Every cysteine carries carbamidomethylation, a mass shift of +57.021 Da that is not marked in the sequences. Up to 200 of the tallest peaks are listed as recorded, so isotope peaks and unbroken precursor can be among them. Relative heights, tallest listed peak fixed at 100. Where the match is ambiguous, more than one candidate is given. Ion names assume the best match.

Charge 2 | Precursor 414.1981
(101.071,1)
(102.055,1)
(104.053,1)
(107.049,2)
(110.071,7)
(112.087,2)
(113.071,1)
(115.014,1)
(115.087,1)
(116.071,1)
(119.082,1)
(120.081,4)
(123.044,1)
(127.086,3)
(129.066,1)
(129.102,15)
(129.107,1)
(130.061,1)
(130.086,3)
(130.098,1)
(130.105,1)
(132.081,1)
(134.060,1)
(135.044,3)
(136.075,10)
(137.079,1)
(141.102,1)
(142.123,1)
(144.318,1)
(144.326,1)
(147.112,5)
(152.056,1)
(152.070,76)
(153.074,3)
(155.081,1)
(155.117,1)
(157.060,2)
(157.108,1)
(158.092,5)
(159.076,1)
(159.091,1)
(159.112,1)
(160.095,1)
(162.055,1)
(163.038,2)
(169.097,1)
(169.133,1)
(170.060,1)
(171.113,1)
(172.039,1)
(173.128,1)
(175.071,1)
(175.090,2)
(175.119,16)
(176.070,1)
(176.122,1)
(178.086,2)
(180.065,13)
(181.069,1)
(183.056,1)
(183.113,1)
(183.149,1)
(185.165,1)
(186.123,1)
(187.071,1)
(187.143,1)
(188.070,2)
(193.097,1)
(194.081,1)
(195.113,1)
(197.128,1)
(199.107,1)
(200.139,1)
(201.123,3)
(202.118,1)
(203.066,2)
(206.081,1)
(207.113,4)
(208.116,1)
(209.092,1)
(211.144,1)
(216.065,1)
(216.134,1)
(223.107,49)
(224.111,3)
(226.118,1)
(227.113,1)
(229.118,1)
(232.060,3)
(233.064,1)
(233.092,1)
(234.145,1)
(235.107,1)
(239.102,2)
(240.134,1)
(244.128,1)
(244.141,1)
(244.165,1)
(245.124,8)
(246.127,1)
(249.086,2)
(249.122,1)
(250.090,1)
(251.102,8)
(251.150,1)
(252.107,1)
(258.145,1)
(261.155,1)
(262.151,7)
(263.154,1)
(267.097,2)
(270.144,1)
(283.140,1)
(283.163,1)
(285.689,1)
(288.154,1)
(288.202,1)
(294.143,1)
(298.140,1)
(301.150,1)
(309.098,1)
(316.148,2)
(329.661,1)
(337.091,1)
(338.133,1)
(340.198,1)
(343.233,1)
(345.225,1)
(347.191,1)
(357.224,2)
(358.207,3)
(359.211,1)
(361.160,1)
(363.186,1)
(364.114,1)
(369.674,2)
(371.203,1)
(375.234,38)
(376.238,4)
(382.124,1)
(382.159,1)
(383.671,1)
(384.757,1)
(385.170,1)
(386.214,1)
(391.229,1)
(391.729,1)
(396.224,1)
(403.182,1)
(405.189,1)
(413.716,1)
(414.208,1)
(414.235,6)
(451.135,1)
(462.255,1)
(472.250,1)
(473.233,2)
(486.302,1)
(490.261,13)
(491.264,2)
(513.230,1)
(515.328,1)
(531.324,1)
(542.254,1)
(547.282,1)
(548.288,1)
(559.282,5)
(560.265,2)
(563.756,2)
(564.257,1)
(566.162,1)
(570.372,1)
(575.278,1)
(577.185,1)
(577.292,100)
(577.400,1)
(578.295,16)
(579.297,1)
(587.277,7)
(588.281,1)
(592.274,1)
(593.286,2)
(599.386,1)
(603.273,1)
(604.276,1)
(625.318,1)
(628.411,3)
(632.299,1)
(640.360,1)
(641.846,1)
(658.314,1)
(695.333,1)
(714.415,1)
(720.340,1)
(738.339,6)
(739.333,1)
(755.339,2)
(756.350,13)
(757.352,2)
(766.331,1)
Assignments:
m/z 102.055: imm E
m/z 112.087: imm R-NH3
m/z 136.075: imm Y
m/z 137.079: imm Y M+1
m/z 157.108: y1-H2O
m/z 158.092: y1-NH3
m/z 175.119: y1
m/z 176.122: y1 M+1
m/z 201.123: int(EV-CO)
m/z 223.107: a2
m/z 224.111: a2 M+1
m/z 229.118: int(EV)
m/z 233.092: b2-H2O
m/z 244.141: y2-H2O
m/z 245.124: y2-NH3
m/z 246.127: y2-NH3 M+1
m/z 251.102: b2
m/z 252.107: b2 M+1
m/z 262.151: y2
m/z 263.154: y2 M+1
m/z 298.140: int(SEV-H2O)
m/z 316.148: int(SEV)
m/z 338.133: b3
m/z 403.182: int(SEVS)
m/z 405.189: p-H2O 2+
m/z 472.250: y4-H2O
m/z 473.233: y4-NH3
m/z 490.261: y4
m/z 491.264: y4 M+1
m/z 559.282: y5-H2O
m/z 560.265: y5-NH3
m/z 577.292: y5
m/z 578.295: y5 M+1
m/z 579.297: y5 M+2
First choice: SYSEVSR
Probability correct: 90%
PTMs: none
Elemental formula: C34H54N10O14
Theoretical neutral mass: 826.3821 Da
Precursor error: -0.5 ppm
Share of listed intensity explained: 43%
Backbone bonds with an ion: 4 of 6
Source protein: Starch-binding domain-containing protein 1 (STBD1, O95210)
Neutral mass: 826.382 Da
Order not shown by the fragments: S1-Y2, E4-V5

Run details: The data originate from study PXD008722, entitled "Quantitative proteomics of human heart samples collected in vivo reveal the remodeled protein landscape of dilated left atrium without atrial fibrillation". Organism: Homo sapiens. Sample conditions: material: right atrium biopsy; clinical group: mitral valve regurgitation; fraction: 3. Proteins were digested with trypsin. Fragmentation: HCD; instrument: Q Exactive.